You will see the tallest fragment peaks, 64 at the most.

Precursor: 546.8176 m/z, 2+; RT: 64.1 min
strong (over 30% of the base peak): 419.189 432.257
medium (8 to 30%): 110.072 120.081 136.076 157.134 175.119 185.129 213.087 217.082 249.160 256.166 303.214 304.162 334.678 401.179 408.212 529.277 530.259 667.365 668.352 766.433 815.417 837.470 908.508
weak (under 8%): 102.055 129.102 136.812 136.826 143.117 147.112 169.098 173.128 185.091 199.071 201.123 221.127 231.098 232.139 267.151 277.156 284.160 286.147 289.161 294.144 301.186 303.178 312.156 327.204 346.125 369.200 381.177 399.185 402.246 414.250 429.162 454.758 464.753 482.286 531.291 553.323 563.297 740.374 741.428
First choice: AIAAVNALHGR (high)
PTMs: none
Elemental formula: C47H81N17O13
Theoretical neutral mass: 1091.6200 Da
Mass error: +0.6 ppm
Observed mass: 1091.621 Da
Peptide ends: one end was not made by the enzyme
Residues whose order the peaks leave open: A1-I2
Identified fragments:
175.119 → y1
232.139 → y2
369.200 → y3
482.286 → y4
553.323 → y5
667.365 → y6
766.433 → y7
837.470 → y8
908.508 → y9
454.758 → y9++
185.129 → b2
256.166 → b3
327.204 → b4
157.134 → a2
110.072 → imm(H)

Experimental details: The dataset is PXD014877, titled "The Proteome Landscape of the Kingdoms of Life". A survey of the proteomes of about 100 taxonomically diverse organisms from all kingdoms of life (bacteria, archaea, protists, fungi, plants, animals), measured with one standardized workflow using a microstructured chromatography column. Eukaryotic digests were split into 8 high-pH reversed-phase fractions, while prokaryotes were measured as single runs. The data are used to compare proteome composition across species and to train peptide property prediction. Sample conditions: organism: Gallus gallus; fraction: high-pH fraction 7. Protease used: trypsin. Instrument: Q Exactive (fragmentation by HCD).